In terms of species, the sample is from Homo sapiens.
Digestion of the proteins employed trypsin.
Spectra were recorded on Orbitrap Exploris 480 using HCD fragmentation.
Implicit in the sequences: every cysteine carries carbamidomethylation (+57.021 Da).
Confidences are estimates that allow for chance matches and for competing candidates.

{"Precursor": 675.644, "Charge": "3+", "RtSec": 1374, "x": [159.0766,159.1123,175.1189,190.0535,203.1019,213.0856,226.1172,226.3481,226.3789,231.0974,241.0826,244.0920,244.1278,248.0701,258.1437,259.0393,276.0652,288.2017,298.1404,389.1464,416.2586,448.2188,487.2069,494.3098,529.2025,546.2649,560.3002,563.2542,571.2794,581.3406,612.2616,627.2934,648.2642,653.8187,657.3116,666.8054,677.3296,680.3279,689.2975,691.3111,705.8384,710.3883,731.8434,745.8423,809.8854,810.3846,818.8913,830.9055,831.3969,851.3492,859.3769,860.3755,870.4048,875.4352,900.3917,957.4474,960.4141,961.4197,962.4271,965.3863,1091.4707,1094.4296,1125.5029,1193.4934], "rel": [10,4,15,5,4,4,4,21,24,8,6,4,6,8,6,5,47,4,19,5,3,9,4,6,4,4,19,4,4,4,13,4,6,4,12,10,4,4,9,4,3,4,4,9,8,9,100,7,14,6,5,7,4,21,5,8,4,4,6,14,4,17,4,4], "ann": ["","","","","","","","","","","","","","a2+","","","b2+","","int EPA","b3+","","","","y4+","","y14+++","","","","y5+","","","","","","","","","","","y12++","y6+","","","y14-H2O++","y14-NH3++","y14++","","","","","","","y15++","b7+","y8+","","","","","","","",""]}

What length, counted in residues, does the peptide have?
The peptide has 17 residues.

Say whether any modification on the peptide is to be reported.
No, there is none to report.

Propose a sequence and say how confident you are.
DCLPEREPASCESPHLK 99%